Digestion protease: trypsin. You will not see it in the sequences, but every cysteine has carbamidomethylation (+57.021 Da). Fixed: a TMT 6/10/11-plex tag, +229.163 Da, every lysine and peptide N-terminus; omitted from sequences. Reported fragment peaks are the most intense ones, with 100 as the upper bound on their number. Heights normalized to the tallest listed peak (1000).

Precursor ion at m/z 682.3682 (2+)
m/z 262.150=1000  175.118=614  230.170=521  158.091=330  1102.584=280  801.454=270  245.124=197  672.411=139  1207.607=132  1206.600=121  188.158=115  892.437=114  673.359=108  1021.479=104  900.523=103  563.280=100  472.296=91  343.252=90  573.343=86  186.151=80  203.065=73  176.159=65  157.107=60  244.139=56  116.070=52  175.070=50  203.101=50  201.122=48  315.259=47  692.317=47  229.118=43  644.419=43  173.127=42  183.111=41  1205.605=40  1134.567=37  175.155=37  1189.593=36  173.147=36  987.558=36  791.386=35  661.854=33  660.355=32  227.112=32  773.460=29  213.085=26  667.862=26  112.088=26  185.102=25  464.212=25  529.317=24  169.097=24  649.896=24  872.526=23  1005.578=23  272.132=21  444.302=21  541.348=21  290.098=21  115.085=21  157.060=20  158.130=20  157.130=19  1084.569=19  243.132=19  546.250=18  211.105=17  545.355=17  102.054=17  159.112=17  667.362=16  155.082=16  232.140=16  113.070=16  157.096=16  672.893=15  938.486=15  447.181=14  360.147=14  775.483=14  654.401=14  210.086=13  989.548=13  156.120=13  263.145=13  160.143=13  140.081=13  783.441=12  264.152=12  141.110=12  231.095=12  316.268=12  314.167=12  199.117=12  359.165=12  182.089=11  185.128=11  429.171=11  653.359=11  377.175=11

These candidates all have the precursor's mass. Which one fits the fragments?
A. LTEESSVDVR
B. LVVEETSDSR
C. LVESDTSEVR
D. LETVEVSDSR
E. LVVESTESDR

Answer D: LETVEVSDSR.

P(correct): 0.99
Fragment annotation:
175.118 → y1
262.150 → y2
377.175 → y3
464.212 → y4
563.280 → y5
692.317 → y6
791.386 → y7
892.437 → y8
1021.479 → y9
343.252 → b1
472.296 → b2
573.343 → b3
672.411 → b4
801.454 → b5
900.523 → b6
987.558 → b7
1102.584 → b8
157.107 → y1-H2O
158.091 → y1-NH3
244.139 → y2-H2O
245.124 → y2-NH3
359.165 → y3-H2O
360.147 → y3-NH3
447.181 → y4-NH3
546.250 → y5-NH3
654.401 → b4-H2O
783.441 → b5-H2O
1084.569 → b8-H2O
315.259 → a1
444.302 → a2
545.355 → a3
644.419 → a4
773.460 → a5
872.526 → a6
673.359 → precursor-H2O²⁺
173.127 → int. TV-CO
175.070 → int. SD-CO
183.111 → int. TV-H2O
201.122 → int. TV
203.065 → int. SD
203.101 → int. ET-CO
211.105 → int. VE-H2O
213.085 → int. ET-H2O
229.118 → int. VE
231.095 → int. ET
290.098 → int. SDS
102.054 → imm E
112.088 → imm R-NH3
230.170 → cleaved tag